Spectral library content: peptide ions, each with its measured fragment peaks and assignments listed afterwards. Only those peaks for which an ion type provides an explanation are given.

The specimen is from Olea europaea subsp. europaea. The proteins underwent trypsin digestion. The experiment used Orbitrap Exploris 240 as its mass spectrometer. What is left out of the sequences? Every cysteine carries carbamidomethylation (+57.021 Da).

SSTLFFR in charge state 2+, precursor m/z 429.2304
120.081, 68 "Imm-F"
147.076, 44 "a2"
157.061, 9 "b2-H2O"
158.093, 7 "y1-NH3"
175.071, 18 "b2"
175.119, 42 "y1"
187.144, 76 "internal TL-CO"
197.128, 14 "internal TL-H2O"
215.139, 15 "internal TL"
258.109, 23 "b3-H2O"
305.159, 15 "y2-NH3"
322.187, 27 "y2"
452.230, 9 "y3-NH3"
469.255, 100 "y3"
582.339, 67 "y4"
683.386, 63 "y5"
770.419, 11 "y6"
Confidence: almost certain

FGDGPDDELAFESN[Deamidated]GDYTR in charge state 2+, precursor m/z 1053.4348
120.081, 27 "Imm-F"
175.119, 21 "y1"
385.134, 16 "internal DGPD"
439.232, 22 "y3"
611.283, 60 "y5"
726.304, 23 "y6"
813.337, 52 "y7"
942.379, 47 "y8"
1089.443, 85 "y9"
1160.484, 100 "y10"
1402.611, 24 "y12"
Confidence: almost certain

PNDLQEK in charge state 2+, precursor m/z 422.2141
129.102, 43 "y1-H2O"
130.086, 26 "y1-NH3"
147.113, 31 "y1"
184.107, 14 "a2"
212.103, 28 "b2"
230.077, 23 "internal ND"
242.150, 10 "internal LQ"
258.109, 15 "internal QE"
258.145, 27 "y2-H2O"
276.155, 26 "y2"
327.129, 34 "b3"
343.160, 31 "internal NDL"
357.177, 9 "internal DLQ"
386.203, 20 "y3-H2O"
387.187, 31 "y3-NH3"
404.213, 21 "y3"
412.219, 8 "a4"
413.700, 11 "parent-NH3²⁺"
440.214, 18 "b4"
471.220, 9 "internal NDLQ"
517.297, 28 "y4"
632.325, 41 "y5"
729.340, 25 "y6-NH3"
746.367, 100 "y6"
Confidence: almost certain